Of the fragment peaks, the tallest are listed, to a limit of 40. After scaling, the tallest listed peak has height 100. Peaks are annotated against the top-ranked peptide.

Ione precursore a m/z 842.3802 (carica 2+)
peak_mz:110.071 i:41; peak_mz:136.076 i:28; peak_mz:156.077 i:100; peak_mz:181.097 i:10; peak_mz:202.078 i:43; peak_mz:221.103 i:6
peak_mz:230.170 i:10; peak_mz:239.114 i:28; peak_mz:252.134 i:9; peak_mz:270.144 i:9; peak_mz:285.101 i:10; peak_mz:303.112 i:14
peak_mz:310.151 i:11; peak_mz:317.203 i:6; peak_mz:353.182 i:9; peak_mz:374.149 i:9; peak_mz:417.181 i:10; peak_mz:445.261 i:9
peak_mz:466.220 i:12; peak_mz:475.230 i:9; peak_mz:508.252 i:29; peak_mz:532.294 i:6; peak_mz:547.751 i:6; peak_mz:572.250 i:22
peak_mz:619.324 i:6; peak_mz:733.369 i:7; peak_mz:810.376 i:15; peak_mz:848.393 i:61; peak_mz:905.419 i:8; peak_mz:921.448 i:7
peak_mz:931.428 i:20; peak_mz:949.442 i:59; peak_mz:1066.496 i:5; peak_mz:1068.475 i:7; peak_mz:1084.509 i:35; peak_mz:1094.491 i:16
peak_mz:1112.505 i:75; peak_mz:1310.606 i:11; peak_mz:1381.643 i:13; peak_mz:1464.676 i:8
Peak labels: y1 = 156.077, y2 = 303.112, y3 = 374.149, y5 = 572.250, b1 = 317.203, b2 = 445.261, b3 = 532.294, b4 = 619.324, b5 = 733.369, b6 = 848.393, b7 = 949.442, b8 = 1112.505, b10 = 1310.606, b11 = 1381.643, y2-CH4SO = 239.114, y2-H2O = 285.101, y3-CH4SO = 310.151, y5-CH4SO = 508.252, b7-H2O = 931.428, b8-H2O = 1094.491, b12-CH4SO = 1464.676, a7 = 921.448, a8 = 1084.509, prec-CH4SO++ = 810.376, int PTA-H2O = 252.134, int PTA = 270.144, int PTAM[Oxidation] = 417.181, H immonium = 110.071, Y immonium = 136.076, intact tag = 230.170
Call: [TMT6plex]-SQSSNDTYPTAM[Oxidation]H [0.99]
Mods: a TMT 6/10/11-plex tag on the N-terminus and oxidation on M12
Formula: C66[13C]4H107N18[15N]O27S
Calculated monoisotopic mass: 1682.7409 Da
Intensity explained: 86%
Measured neutral mass: 1682.746 Da
Termini: one end was not made by the enzyme

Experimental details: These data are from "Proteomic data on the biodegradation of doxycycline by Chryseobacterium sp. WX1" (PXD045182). The material is from Chryseobacterium sp. P567. Sample details: strain: WX1; material: cells; time: 24 h; medium: doxycycline degradation medium. enzyme=trypsin. The measurements used Orbitrap Exploris 480 as the mass spectrometer and HCD for fragmentation.